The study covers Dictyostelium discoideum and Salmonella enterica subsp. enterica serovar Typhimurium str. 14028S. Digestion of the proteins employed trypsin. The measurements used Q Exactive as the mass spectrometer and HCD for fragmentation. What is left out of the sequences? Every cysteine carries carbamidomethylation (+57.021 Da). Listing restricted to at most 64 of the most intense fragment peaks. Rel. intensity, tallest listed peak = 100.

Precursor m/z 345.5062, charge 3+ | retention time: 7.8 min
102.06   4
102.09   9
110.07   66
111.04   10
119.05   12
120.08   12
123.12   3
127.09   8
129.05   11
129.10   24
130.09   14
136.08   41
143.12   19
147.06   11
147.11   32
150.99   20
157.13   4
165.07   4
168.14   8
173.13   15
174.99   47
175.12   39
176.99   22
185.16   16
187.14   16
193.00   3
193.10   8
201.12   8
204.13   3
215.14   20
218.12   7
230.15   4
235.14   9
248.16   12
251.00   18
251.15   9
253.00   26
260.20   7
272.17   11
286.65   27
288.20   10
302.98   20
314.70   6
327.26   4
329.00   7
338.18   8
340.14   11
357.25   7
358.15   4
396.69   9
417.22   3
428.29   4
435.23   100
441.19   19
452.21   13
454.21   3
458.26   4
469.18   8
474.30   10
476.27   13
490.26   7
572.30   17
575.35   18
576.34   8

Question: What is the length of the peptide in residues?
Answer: The peptide has 8 residues.

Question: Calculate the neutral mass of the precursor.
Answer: 1033.497 Da, where the mass equals 3 times (m/z − 1.00728).

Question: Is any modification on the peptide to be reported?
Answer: None.

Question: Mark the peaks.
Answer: 175.12 (y1); 338.18 (y2); 435.23 (y3); 218.12 (y3²⁺); 572.30 (y4); 286.65 (y4²⁺); 396.69 (y6²⁺); 417.22 (y3-H2O); 452.21 (y7-H2O²⁺); 215.14 (a2); 358.15 (internal-GYH); 102.06 (imm E); 110.07 (imm H); 136.08 (imm Y)

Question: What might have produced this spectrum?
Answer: {"IEGYHPYR": "high, 98%"}

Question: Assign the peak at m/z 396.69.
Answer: Ion y6²⁺ is the peak at m/z 396.69: the last 6 residues (GYHPYR), charge 2+.

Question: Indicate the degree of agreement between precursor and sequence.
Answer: Compared with the calculated m/z (345.5067), the error amounts to -1.3 ppm.

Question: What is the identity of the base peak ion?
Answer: The ion observed at m/z 435.23 is y3. It represents the last 3 residues (PYR), charge 1+.

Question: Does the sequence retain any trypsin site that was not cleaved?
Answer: None present.